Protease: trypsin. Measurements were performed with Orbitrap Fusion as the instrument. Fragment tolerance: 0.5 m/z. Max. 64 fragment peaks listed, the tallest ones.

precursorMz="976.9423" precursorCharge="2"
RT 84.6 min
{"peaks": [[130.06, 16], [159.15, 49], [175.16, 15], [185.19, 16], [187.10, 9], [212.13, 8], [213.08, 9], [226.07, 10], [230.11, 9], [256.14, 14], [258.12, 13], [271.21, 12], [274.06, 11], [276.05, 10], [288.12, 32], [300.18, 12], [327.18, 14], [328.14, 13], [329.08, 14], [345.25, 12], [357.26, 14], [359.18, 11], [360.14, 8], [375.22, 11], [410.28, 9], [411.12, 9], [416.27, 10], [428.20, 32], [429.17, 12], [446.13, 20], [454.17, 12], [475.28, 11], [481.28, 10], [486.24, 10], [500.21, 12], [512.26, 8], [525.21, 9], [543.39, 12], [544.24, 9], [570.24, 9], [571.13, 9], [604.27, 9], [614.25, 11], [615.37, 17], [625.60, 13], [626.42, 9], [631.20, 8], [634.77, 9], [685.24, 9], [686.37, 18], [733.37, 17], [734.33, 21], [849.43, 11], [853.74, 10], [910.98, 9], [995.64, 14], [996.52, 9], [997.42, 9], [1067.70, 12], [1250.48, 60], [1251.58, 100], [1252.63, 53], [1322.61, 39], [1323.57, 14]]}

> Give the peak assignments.
y11 at 1250.48, b4-H2O at 428.20, b4 at 446.13, y6 at 733.37, y1 at 175.16, b3-H2O at 327.18, y8 at 995.64, y2-H2O at 258.12, b4-H2O isotope at 429.17, b3 at 345.25, b5-H2O at 614.25, y4 at 475.28, y2 at 276.05, y5 at 604.27, y8 isotope at 996.52, b6-H2O at 685.24

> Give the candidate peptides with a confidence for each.
ASWTWAPSAFDEEQATR
P(correct): 99%

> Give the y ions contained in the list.
y1, y2, y4, y5, y6, y8 and y11.

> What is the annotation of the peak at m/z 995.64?
m/z 995.64 is labelled y8, which refers to the last 8 residues (FDEEQATR), charge 1+.

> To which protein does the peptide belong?
Linear gramicidin synthetase subunit D (mps2, Q3L891), residues 1026 to 1042.

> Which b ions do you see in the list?
b3 and b4.